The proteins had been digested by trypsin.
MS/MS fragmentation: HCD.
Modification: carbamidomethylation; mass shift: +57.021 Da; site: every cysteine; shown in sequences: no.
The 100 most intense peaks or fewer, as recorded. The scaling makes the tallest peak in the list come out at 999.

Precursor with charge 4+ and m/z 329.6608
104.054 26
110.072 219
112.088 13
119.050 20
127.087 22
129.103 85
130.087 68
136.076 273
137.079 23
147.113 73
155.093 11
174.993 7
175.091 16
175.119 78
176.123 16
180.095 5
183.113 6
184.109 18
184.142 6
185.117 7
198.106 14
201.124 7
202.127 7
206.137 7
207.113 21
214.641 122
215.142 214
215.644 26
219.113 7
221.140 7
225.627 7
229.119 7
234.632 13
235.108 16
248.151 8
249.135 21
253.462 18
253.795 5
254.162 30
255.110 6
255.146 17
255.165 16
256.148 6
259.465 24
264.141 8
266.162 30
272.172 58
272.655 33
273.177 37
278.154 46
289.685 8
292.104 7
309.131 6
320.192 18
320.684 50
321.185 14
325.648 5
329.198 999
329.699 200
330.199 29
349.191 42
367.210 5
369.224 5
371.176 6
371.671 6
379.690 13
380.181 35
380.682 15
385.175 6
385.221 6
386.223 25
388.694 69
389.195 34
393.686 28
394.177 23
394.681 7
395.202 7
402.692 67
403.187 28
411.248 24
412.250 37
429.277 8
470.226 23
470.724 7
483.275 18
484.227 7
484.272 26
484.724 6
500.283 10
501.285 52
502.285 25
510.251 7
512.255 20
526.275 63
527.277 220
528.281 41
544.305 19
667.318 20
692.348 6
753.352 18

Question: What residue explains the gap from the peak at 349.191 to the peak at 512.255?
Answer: The distance between the peaks is 163.064, which fits the residue mass of tyrosine (Y), 163.063.

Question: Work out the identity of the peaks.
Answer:
- y(1) +K, 147.113
- y(2) +M, 278.154
- y(3) +A, 349.191
- y(4) +Y, 512.255
- b(2) +HK, 266.162
- b(3) +E, 395.202
- b(3)²⁺, 198.106
- b(6) +TGN, 667.318
- b(7)²⁺ +H, 402.692
- b(8)²⁺ +Y, 484.227
- y(1)-H2O, 129.103
- y(1)-NH3, 130.087
- b(2)-H2O, 248.151
- b(2)-NH3, 249.135
- b(6)-NH3²⁺, 325.648
- b(7)-H2O²⁺, 393.686
- b(7)-NH3²⁺, 394.177
- a(3), 367.210
- internal GNH, 309.131
- imm(M), 104.054
- imm(H), 110.072
- imm(Y), 136.076
- imm(Y) M+1, 137.079
- b(7)-NH3²⁺ M+1, 394.681
- b(8)²⁺ M+1, 484.724

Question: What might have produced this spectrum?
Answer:
1. HKETGNHYAMK	confident

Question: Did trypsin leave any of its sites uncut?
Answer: 1, after K2.